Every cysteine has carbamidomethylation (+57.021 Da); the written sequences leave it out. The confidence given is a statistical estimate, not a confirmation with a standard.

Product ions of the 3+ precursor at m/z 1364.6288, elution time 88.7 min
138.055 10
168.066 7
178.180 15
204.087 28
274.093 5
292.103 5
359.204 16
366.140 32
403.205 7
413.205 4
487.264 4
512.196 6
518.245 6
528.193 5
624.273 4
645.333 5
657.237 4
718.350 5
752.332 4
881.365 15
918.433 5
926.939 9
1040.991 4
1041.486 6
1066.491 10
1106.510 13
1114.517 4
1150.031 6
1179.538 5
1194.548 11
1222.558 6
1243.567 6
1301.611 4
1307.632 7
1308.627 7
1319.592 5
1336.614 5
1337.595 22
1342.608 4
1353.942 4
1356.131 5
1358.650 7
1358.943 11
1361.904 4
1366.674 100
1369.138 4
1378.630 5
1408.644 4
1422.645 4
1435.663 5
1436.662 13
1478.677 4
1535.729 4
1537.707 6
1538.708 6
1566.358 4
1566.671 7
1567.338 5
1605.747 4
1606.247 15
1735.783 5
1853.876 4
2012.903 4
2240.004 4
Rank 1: MYTDIQEPMLNAAQEQFGGNPFATVGSSSTSGEGTQPSR at M+1 (prob. 0.65) / MYTDIQEPMLNAAQEQ[+0.9840]FGGNPFATVGSSSTSGEGTQPSR (prob. 0.15) / MYTDIQEPMLNAAQEQFGGN[+0.9840]PFATVGSSSTSGEGTQPSR (prob. 0.05)
Source protein: Ubiquilin-2 (Ubqln2, Q9QZM0)
Location: 282-320
Observed mass: 4090.865 Da (M+1 peak)
Assignments (best match):
y3 359.204
y4 487.264
y6 645.333
y9 918.433
y11 1106.510
y14 1337.595
y15 1436.662
y16 1537.707
y19²⁺ 926.939
y22²⁺ 1040.991
y23²⁺ 1114.517
y27²⁺ 1342.608
y32²⁺ 1605.747
b5 624.273
b6 752.332
b7 881.365
b10 1222.558
b11 1336.614
b13 1478.677
b15 1735.783
y14-H2O 1319.592
y28-H2O²⁺ 1369.138
y22²⁺ iso1 1041.486
y16 iso1 1538.708
y32²⁺ iso1 1606.247

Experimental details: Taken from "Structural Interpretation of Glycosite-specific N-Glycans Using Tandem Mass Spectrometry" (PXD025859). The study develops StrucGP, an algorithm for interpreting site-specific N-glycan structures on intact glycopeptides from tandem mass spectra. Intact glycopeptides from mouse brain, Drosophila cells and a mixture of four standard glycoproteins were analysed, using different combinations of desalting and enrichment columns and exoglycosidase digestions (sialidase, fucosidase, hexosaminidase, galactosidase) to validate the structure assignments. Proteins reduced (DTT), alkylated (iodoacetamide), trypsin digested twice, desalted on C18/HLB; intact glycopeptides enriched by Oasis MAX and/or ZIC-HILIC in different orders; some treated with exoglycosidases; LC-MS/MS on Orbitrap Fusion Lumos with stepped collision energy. The digest was prepared with trypsin. The fragmentation method was HCD, and the measurements were made on Orbitrap Fusion Lumos.